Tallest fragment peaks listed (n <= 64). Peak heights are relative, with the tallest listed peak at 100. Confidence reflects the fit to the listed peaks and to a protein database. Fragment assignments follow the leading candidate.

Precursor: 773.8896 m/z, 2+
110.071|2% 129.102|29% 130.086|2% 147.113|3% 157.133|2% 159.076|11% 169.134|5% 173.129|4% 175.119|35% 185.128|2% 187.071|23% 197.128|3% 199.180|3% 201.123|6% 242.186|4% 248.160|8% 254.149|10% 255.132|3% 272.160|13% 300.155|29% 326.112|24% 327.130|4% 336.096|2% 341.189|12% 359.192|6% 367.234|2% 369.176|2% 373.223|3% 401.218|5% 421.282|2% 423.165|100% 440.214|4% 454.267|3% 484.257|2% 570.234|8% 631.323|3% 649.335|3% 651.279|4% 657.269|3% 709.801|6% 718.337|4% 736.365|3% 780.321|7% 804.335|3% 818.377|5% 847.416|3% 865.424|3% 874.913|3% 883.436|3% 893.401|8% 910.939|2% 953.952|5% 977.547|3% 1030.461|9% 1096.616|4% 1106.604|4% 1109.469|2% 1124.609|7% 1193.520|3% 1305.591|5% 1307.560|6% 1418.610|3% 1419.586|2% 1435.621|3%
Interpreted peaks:
ion	m/z
y1	175.119
y2	326.112
y3	423.165
y4	570.234
y5	657.269
y6	804.335
y9	1109.469
y11	1305.591
b2	242.186
b9	977.547
b10	1124.609
b4-NH3	421.282
b10-H2O	1106.604
a10	1096.616
int. PV-CO	169.134
int. PV	197.128
int. PVG	254.149
int. LPVG	367.234
int. PVGF	401.218
int. PVGFTF	649.335
First choice: KLPVGFTFSFPC[+47.9847]R - 90%
Theoretical neutral mass: 1545.7650 Da | Bond coverage: 8 of 12 | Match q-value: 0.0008 | From protein: Hexokinase-1 (Hk1, P17710) | Species: Mus musculus

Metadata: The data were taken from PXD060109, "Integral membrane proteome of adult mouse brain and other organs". The sample was taken from Mus musculus. Sample conditions: genotype: wild type; material: forebrain; extract: integral membrane fraction (carbonate-extracted); time: adult. Digestion enzyme: trypsin.